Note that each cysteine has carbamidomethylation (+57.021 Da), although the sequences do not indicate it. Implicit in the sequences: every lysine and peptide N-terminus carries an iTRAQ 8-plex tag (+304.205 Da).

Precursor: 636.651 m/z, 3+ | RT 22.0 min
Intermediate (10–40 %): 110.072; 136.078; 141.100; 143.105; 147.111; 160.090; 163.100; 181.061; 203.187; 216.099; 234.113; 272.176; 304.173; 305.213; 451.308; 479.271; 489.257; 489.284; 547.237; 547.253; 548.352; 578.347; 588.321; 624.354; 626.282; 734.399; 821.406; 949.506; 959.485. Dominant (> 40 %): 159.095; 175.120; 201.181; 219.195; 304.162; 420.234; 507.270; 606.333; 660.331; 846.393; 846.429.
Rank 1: DSVQSQLWLQDER [high, 99%]
Modified residues: only the fixed ones
Molecular formula: C75[13C]7H130N23[15N]O28
Monoisotopic mass: 1906.9692 Da
Explained intensity: 50%
Bonds covered: 9 of 12
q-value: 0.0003
Protein's organism: Arachis hypogaea
Neutral mass: 1906.931 Da
Stretches of unproven order: S5-Q6, L7-W8, Q10-D11
What each peak is:
y(1)+: 175.12
y(2)+: 304.16
y(4)+: 547.25
y(5)+: 660.33
y(7)+: 959.49
b(1)+: 420.23
b(2)+: 507.27
b(3)+: 606.33
b(4)+: 734.40
b(6)+: 949.51
b(2)-H2O+: 489.26
b(3)-H2O+: 588.32
a(2)+: 479.27
a(3)+: 578.35
int(QS): 216.10
whole tag: 305.21

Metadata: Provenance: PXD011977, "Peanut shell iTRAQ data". Source species: Arachis hypogaea. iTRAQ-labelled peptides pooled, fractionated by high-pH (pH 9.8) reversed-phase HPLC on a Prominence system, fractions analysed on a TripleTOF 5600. Recorded for this sample: run type: fraction series; material: shell; extract: high-pH reversed-phase peptide fraction; itraq channels: mixed treatment conditions. The peptides result from digestion with trypsin. The experiment used TripleTOF 5600 as its mass spectrometer.